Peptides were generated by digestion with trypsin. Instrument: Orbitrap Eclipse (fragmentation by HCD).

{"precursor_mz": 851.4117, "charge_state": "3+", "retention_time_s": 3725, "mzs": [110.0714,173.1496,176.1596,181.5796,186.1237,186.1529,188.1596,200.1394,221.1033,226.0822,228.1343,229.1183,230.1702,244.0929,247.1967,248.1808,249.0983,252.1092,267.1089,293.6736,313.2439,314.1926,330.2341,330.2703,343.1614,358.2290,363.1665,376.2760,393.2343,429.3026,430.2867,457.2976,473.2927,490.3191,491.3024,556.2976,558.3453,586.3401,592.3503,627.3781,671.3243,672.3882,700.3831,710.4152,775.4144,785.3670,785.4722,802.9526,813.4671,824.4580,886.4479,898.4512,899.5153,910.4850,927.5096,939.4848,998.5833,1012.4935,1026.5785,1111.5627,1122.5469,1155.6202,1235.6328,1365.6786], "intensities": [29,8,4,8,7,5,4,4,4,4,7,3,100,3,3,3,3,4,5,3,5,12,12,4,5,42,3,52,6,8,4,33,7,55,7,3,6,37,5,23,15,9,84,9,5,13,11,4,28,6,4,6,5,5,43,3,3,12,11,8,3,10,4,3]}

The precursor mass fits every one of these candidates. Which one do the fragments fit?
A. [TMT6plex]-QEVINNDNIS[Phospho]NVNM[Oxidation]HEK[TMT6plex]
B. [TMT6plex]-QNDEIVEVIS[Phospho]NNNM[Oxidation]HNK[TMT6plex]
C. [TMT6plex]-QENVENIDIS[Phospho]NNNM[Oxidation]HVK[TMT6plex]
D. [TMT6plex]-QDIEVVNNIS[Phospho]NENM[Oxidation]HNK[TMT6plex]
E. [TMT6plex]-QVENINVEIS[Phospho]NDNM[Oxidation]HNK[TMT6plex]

Answer: E ([TMT6plex]-QVENINVEIS[Phospho]NDNM[Oxidation]HNK[TMT6plex]).

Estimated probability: 99%
Peak identities: Imm-H = 110.0714 | internal-NI-CO = 200.1394 | internal-EN-H2O = 226.0822 | internal-NI = 228.1343 | internal-VE = 229.1183 | tag ion = 230.1702 | internal-EN = 244.0929 | internal-HN = 252.1092 | y3++ = 314.1926 | a1 = 330.2341 | internal-VEN = 343.1614 | b1 = 358.2290 | y1 = 376.2760 | a2 = 429.3026 | b2 = 457.2976 | y2-NH3 = 473.2927 | y2 = 490.3191 | a3 = 558.3453 | b3 = 586.3401 | y3 = 627.3781 | a4 = 672.3882 | b4 = 700.3831 | y4-CH4SO = 710.4152 | a5 = 785.4722 | b5 = 813.4671 | y5-CH4SO = 824.4580 | a6 = 899.5153 | b6-NH3 = 910.4850 | b6 = 927.5096 | y6-CH4SO = 939.4848 | a7 = 998.5833 | b7 = 1026.5785 | b8 = 1155.6202